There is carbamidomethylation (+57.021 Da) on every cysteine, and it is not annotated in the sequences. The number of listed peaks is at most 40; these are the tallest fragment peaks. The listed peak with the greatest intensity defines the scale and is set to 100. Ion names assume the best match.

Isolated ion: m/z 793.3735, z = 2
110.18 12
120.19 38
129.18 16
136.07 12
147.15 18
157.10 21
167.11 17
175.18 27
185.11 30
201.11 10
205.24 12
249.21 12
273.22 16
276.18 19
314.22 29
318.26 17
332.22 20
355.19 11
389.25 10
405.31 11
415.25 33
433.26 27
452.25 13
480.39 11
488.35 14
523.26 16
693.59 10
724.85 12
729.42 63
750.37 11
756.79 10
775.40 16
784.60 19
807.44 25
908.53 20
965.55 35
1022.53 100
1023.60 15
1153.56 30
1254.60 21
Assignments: y1 +R (175.18), y3 +YN (452.25), y4 +A (523.26), y6 +GI (693.59), y7 +G (750.37), y8 +G (807.44), y9 +T (908.53), y10 +G (965.55), y11 +G (1022.53), y12 +M (1153.56), y13 +T (1254.60), b2 +PS (185.11), b3 +F (332.22), b4 +T (433.26), b2-H2O (167.11), b3-H2O (314.22), b4-H2O (415.25), a4 (405.31), a2 or y1-H2O (157.10), p-H2O(2+) (784.60), imm(F) (120.19), imm(Y) (136.07), y11 M+1 (1023.60)
Shortlist:
  PSFTMGGTGGGIAYNR | 99%
Modified residues: none
Chemical formula: C68H104N20O22S
Precursor mass error: -1.9 ppm
Matched intensity: 67%
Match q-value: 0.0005

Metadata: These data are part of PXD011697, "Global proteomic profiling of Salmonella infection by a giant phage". Sample details: organism: Salmonella enterica serovar Typhimurium; material: cells; medium: M9CA medium with glucose. Proteins were digested with trypsin. The measurements were made on Orbitrap Fusion Lumos. Fragment masses are of low resolution, good to about 0.5 m/z.